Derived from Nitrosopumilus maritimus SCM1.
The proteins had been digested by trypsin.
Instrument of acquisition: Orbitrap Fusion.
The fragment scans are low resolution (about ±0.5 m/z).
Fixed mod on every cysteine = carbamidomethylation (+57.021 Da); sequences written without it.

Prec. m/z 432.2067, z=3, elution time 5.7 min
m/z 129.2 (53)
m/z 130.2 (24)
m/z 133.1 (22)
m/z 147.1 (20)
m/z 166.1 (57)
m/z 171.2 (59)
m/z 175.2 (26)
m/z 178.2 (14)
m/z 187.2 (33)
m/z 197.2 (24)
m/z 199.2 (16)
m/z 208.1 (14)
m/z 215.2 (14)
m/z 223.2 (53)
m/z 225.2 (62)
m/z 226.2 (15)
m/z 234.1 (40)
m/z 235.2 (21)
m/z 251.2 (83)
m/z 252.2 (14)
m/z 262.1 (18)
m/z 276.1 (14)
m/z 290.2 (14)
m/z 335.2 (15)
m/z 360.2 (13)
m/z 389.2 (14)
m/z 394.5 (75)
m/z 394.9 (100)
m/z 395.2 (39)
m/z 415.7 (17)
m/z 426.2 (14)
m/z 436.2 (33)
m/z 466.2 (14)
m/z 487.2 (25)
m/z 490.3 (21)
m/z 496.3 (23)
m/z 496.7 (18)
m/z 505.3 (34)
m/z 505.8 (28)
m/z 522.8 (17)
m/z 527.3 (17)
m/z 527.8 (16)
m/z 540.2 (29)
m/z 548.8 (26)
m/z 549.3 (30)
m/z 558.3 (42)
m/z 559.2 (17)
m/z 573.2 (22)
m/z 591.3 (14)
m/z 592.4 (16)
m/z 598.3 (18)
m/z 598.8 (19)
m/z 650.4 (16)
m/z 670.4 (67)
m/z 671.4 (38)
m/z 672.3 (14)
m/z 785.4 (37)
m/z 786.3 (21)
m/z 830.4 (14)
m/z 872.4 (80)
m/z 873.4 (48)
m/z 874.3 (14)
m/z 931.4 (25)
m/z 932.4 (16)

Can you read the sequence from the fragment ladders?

With a charge of 3+, the precursor at m/z 432.2067 amounts to 1293.598 Da as a neutral molecule.

Start at 19.018 (water plus a proton) and follow the y series from the C-terminus:
y1 147.1: +128.1 = K/Q
y2 276.1: +129.0 = E
y3 436.2: +160.1 = C(+57.02)
y4 573.2: +137.0 = H
y5 670.4: +97.2 = P
y6 830.4: +160.0 = C(+57.02)
y7 931.4: +101.0 = T
The gap from the last y ion to the whole peptide (MH+) is 363.2, which corresponds to a gap that this step does not resolve

Result: [363.2]TCPHCE(K/Q), incomplete where a mass is shown.

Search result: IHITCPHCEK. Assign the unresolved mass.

363.2 Da is IHI, whose residues add up to 363.227.
Peptide mass: 1293.596 Da (calculated).

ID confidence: 99%
Ions assigned: 147.1 is y1, 276.1 is y2, 436.2 is y3, 573.2 is y4, 670.4 is y5, 830.4 is y6, 415.7 is y6^2, 931.4 is y7, 466.2 is y7^2, 522.8 is y8^2, 591.3 is y9^2, 394.9 is y9^3, 251.2 is b2, 129.2 is y1-H2O, 223.2 is a2, 671.4 is y5+i, 932.4 is y7+i